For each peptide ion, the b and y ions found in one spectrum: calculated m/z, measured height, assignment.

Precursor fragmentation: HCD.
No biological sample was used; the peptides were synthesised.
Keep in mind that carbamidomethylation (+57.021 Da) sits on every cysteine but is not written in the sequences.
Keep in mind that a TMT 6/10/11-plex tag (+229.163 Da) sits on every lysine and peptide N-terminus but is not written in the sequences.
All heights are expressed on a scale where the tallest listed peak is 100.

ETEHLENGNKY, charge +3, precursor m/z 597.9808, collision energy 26
182.081 4 y1
363.685 100 b4++
420.227 39 b5++
460.260 3 b2
484.748 84 b6++
533.790 7 y7++
539.339 18 y2
541.769 30 b7++
570.280 22 b8++
589.303 51 b3
602.320 8 y8++
627.302 12 b9++
653.382 15 y3
710.403 43 y4
726.362 57 b4
824.446 82 y5
839.446 8 b5
953.489 66 y6
968.489 4 b6
1066.573 15 y7

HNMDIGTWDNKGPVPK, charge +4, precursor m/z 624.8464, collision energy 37
237.168 11 y2++
241.140 17 b2++
306.660 5 b3++
364.173 56 b4++
367.229 14 b1
376.276 24 y1
420.715 4 b5++
449.226 11 b6++
473.328 100 y2
481.272 15 b2
542.368 7 y6++
572.397 2 y3
599.390 25 y7++
612.313 7 b3
656.903 24 y8++
669.450 7 y4
726.471 11 y5
727.339 55 b4
749.943 18 y9++
800.467 8 y10++
828.977 19 y11++
840.424 10 b5
885.519 3 y12++
897.445 11 b6
914.464 6 b12++
943.033 2 y13++
998.493 8 b7

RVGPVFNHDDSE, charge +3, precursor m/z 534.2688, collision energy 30
148.060 23 y1
235.092 32 y2
350.119 6 y3
443.279 10 b6++
500.301 100 b7++
568.830 35 b8++
602.205 6 y5
626.343 42 b9++
683.857 42 b10++
727.373 10 b11++
863.317 6 y7
999.594 6 b7

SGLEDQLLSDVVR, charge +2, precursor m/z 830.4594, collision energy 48
175.119 100 y1
274.187 12 y2
317.202 24 b1
373.256 58 y3
374.224 27 b2
487.308 32 b3
575.315 5 y5
616.350 29 b4
688.399 4 y6
731.377 53 b5
801.483 3 y7
859.436 32 b6
929.541 8 y8
972.520 7 b7
1044.568 1 y9
1085.604 1 b8
1287.663 1 b10

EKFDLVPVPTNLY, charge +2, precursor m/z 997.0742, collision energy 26
409.208 6 y3
595.863 21 b6++
607.309 100 y5
644.389 9 b7++
693.924 94 b8++
742.450 3 b9++
792.974 12 b10++
803.430 27 y7
849.995 42 b11++
906.537 67 b12++
978.566 3 b4
1190.719 33 b6
1386.840 39 b8

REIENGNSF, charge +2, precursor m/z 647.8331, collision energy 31
166.086 26 y1
253.118 35 y2
367.161 2 y3
379.224 24 b4++
386.271 8 b1
436.245 17 b5++
464.756 21 b6++
515.314 12 b2
521.778 100 b7++
538.226 3 y5
565.294 67 b8++
628.398 10 b3
667.268 1 y6
757.441 18 b4
780.352 2 y7
871.484 14 b5
928.505 17 b6
1042.548 32 b7
1129.580 6 b8